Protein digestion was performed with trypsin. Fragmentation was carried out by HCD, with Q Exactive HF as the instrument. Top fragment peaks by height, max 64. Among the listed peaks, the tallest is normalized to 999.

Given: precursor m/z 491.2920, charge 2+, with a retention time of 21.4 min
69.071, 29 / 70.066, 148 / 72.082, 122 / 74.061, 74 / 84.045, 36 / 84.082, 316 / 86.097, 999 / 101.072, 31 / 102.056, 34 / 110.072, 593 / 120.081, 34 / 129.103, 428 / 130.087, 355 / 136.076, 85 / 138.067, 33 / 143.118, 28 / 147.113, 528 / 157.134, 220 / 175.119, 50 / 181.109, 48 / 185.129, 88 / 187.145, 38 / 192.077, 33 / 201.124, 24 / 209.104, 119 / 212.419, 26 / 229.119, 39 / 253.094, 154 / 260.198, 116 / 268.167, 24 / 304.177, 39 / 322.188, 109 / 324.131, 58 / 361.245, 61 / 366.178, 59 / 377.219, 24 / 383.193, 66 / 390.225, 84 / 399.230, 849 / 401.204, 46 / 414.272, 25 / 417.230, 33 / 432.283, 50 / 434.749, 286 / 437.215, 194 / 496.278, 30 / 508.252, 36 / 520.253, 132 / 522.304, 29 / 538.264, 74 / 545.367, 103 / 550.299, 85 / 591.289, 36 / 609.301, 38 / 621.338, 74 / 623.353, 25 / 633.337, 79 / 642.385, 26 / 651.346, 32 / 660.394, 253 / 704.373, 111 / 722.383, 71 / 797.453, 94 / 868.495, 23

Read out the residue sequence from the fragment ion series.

The neutral mass is 980.569 Da for the 2+ precursor at m/z 491.2920.

With water plus a proton (19.018) as the starting point, the y ladder from the C-terminus reads:
y1 147.113: +128.095 = K
y2 260.198: +113.085 = L/I
y3 361.245: +101.047 = T
y4 432.283: +71.038 = A
y5 545.367: +113.084 = L/I
y6 660.394: +115.027 = D
y7 797.453: +137.059 = H
y8 868.495: +71.042 = A
MH+ exceeds the last y ion by 113.08, corresponding to L/I

From a start of one proton (1.007), the b ions read from the N-terminal end:
b2 185.129: +184.122 = a gap that fits A + L/I (order open)
b3 322.188: +137.059 = H
b4 437.215: +115.027 = D
b5 550.299: +113.084 = L/I
b6 621.338: +71.039 = A
b7 722.383: +101.045 = T
Interval from the last b ion to the full peptide (MH+ less H2O): 241.18 = a gap that fits K + L/I (order open)

Peptide: LAHDIATIK | calculated mass: 980.565 Da. Caveat: nothing in these steps tells L from I.

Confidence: 99%
Ions assigned: 147.113 is y(1), 260.198 is y(2), 361.245 is y(3), 432.283 is y(4), 545.367 is y(5), 660.394 is y(6), 797.453 is y(7), 399.230 is y(7)++, 868.495 is y(8), 434.749 is y(8)++, 185.129 is b(2), 322.188 is b(3), 437.215 is b(4), 550.299 is b(5), 621.338 is b(6), 722.383 is b(7), 129.103 is y(1)-H2O, 130.087 is y(1)-NH3, 414.272 is y(4)-H2O, 642.385 is y(6)-H2O, 390.225 is y(7)-H2O++, 304.177 is b(3)-H2O, 704.373 is b(7)-H2O, 157.134 is a(2), 522.304 is a(5), 181.109 is int(AH-CO), 201.124 is int(DI-CO), 209.104 is int(AH), 229.119 is int(DI), 253.094 is int(HD), 324.131 is int(AHD), 366.178 is int(HDI), 401.204 is int(DIAT), 74.061 is Imm-T, 84.082 is Imm-K-NH3, 86.097 is Imm-L/I, 110.072 is Imm-H